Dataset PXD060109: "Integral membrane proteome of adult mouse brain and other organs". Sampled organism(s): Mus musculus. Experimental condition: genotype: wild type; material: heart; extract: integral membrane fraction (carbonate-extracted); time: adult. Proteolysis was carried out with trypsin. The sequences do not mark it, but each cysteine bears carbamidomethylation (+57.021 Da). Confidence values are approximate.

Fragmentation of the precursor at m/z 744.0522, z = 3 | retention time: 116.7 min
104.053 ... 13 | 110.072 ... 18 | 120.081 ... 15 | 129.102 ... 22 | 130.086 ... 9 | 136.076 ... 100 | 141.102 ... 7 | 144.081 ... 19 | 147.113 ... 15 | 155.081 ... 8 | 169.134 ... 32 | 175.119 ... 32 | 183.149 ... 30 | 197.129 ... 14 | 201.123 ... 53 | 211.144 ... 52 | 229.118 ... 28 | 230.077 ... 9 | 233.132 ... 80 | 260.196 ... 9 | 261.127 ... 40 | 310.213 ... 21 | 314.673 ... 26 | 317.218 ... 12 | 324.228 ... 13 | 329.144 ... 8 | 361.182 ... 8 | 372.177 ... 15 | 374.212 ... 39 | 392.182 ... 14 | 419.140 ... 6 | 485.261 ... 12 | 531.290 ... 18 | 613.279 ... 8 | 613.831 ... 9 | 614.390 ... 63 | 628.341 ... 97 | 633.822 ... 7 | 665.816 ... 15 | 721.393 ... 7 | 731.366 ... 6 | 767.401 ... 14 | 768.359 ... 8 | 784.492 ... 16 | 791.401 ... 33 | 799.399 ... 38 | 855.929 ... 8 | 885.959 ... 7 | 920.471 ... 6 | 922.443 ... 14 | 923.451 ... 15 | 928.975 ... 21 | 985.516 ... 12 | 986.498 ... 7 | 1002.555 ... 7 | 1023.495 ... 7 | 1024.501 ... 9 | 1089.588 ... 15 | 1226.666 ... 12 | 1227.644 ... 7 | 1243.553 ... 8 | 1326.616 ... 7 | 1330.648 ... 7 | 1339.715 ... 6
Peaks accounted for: 147.113 y1 +K, 260.196 y2 +L, 317.218 y3 +G, 614.390 y6 +PSL, 784.492 y8 +AV, 1002.555 y9 +W[+31.9898], 1089.588 y10 +S, 1226.666 y11 +H, 613.831 y11++, 928.975 y17++, 985.516 y18++ +I, 261.127 b2 +M[+15.9949]L, 374.212 b3 +I, 129.102 y1-H2O, 130.086 y1-NH3, 920.471 y17-NH3++, 197.129 b2-CH4SO, 310.213 b3-CH4SO, 986.498 b9-H2O, 233.132 a2, 419.140 internal-SSED, 104.053 imm. M, 110.072 imm. H
Candidates: {"M[+15.9949]LISSEDVLHSW[+31.9898]AVPSLGLK": "probable"}
Elemental formula: C99H160N24O32S
Share of listed intensity explained: 36%
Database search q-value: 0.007
Order taken from the database: M1-L2, S4-L9, A13-V14, P15-L17